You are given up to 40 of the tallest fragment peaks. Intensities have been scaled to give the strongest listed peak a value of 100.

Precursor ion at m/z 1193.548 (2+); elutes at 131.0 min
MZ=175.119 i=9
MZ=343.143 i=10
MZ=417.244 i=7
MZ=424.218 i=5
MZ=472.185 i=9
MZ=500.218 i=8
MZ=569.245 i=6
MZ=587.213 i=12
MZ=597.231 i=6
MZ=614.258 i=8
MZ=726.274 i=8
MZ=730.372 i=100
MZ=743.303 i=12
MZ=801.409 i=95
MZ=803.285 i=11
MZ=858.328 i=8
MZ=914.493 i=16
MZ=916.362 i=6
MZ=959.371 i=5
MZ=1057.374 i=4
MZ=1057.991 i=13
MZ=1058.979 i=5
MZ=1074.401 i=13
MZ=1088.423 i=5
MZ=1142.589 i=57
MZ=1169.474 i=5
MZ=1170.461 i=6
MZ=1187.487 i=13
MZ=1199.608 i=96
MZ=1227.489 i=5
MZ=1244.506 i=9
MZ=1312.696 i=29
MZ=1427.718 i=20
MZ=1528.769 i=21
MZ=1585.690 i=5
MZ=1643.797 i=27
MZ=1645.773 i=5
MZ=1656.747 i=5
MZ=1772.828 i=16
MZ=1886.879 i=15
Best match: VGDPMNEDTDLGPMIAPSELER (confident)
Theoretical neutral mass: 2385.0828 Da | Bonds covered: 14 of 21 | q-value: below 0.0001 | Protein match: Aldehyde dehydrogenase (aldH1, O66573) | Organism: Aquifex aeolicus | Residues whose order the peaks leave open: V1-D3, P4-M5, P13-M14, P17-E19, L20-E21
Peak assignments:
MZ=175.119 i=9 assignment=y1
MZ=343.143 i=10 assignment=internal PMN
MZ=417.244 i=7 assignment=y3
MZ=424.218 i=5 assignment=?
MZ=472.185 i=9 assignment=internal PMNE
MZ=500.218 i=8 assignment=b5
MZ=569.245 i=6 assignment=?
MZ=587.213 i=12 assignment=internal PMNED
MZ=597.231 i=6 assignment=b6-NH3
MZ=614.258 i=8 assignment=b6
MZ=726.274 i=8 assignment=b7-NH3
MZ=730.372 i=100 assignment=y6
MZ=743.303 i=12 assignment=b7
MZ=801.409 i=95 assignment=y7
MZ=803.285 i=11 assignment=?
MZ=858.328 i=8 assignment=b8
MZ=914.493 i=16 assignment=y8
MZ=916.362 i=6 assignment=?
MZ=959.371 i=5 assignment=b9
MZ=1057.374 i=4 assignment=b10-NH3
MZ=1057.991 i=13 assignment=y19++
MZ=1058.979 i=5 assignment=?
MZ=1074.401 i=13 assignment=b10
MZ=1088.423 i=5 assignment=?
MZ=1142.589 i=57 assignment=y10
MZ=1169.474 i=5 assignment=b11-H2O
MZ=1170.461 i=6 assignment=b11-NH3
MZ=1187.487 i=13 assignment=b11
MZ=1199.608 i=96 assignment=y11
MZ=1227.489 i=5 assignment=b12-NH3
MZ=1244.506 i=9 assignment=b12
MZ=1312.696 i=29 assignment=y12
MZ=1427.718 i=20 assignment=y13
MZ=1528.769 i=21 assignment=y14
MZ=1585.690 i=5 assignment=b15
MZ=1643.797 i=27 assignment=y15
MZ=1645.773 i=5 assignment=?
MZ=1656.747 i=5 assignment=?
MZ=1772.828 i=16 assignment=y16
MZ=1886.879 i=15 assignment=y17

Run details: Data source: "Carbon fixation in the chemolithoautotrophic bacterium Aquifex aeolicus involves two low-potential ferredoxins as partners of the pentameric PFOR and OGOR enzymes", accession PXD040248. The biological source of the sample is Aquifex aeolicus. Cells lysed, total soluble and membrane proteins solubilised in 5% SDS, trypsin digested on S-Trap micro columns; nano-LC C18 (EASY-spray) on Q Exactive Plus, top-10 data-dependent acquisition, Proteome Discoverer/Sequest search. Recorded for this sample: strain: VF5; material: cells; medium: SME mineral medium with thiosulfate under H2/CO2; time: late exponential phase; extract: total protein extract (5% SDS), S-Trap digestion. For digestion, trypsin was used. Fragmentation type: HCD.